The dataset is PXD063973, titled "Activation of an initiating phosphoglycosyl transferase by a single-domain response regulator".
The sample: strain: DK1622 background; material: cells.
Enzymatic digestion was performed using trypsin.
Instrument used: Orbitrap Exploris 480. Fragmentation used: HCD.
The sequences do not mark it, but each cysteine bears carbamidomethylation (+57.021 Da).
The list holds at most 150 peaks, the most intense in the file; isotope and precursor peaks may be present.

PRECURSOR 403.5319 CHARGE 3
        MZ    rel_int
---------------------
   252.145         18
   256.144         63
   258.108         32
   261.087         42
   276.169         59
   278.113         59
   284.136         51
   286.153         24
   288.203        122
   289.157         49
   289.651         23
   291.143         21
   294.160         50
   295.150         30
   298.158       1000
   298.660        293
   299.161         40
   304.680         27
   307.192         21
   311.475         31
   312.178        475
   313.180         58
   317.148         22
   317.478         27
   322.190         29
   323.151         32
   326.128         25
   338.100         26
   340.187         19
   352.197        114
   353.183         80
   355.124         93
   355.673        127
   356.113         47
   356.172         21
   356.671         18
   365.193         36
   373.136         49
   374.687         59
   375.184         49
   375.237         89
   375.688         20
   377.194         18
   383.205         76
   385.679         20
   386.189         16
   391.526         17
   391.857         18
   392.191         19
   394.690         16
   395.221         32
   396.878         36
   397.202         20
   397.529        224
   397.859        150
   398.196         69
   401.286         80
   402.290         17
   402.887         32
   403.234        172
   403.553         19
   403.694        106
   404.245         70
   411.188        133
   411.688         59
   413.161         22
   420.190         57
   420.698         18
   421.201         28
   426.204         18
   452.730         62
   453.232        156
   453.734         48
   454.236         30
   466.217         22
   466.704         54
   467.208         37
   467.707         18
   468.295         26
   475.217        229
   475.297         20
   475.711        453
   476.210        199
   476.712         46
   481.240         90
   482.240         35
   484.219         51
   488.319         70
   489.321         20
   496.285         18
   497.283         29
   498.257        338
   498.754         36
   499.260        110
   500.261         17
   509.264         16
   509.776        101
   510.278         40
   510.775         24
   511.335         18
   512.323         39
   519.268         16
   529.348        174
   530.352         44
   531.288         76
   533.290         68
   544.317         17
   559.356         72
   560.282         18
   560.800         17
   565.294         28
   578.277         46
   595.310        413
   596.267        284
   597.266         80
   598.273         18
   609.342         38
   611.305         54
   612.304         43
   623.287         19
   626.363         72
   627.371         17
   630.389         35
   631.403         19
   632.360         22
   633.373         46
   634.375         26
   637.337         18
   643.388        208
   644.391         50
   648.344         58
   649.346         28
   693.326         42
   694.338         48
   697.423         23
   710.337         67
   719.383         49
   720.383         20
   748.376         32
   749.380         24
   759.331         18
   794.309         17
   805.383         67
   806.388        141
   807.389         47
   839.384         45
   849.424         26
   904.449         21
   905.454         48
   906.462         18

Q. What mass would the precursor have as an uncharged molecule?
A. The m/z less the proton mass (1.00728), all multiplied by 3, is 1207.574 Da.

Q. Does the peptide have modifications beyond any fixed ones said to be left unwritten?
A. No reportable modification.

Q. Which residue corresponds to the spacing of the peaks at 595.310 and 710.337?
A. Spacing 115.027 -> aspartate (D), residue mass 115.027.

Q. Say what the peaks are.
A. 312.178 y2 +HR, 498.257 y3 +W, 595.310 y4 +P, 298.158 y4++, 710.337 y5 +D, 355.673 y5++, 839.384 y6 +E, 420.190 y6++, 484.219 y7++ +Q, 323.151 y7+++, 295.150 y2-NH3, 411.188 y6-H2O++, 475.217 y7-H2O++, 475.711 y7-NH3++, 352.197 b3-H2O, 353.183 b3-NH3, 481.240 b4-H2O, 596.267 b5-H2O, 693.326 b6-H2O, 397.529 prec-H2O+++, 258.108 int QE, 355.124 int QED-H2O, 373.136 int QED, 421.201 int PWH, 298.660 y4++ isotope, 299.161 y4++ 2nd isotope, 313.180 y2 isotope, 356.172 y5++ isotope, 356.671 y5++ 2nd isotope, 397.859 prec-H2O+++ isotope, 398.196 prec-H2O+++ 2nd isotope, 411.688 y6-H2O++ isotope, 476.210 y7-NH3++ isotope, 476.712 y7-NH3++ 2nd isotope, 482.240 b4-H2O isotope, 499.260 y3 isotope, 500.261 y3 2nd isotope, 597.266 b5-H2O isotope, 598.273 b5-H2O 2nd isotope

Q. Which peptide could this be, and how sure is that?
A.
1. QIQEDPWHR [99%]
Probably mixed in: ERPPPAALVTR, charge 3, m/z 402.90; its peaks: 276.169 y2, 286.153 b2, 375.237 y3, 383.205 b3, 488.319 y4, 559.356 y5, 630.389 y6, 648.344 b6, 719.383 b7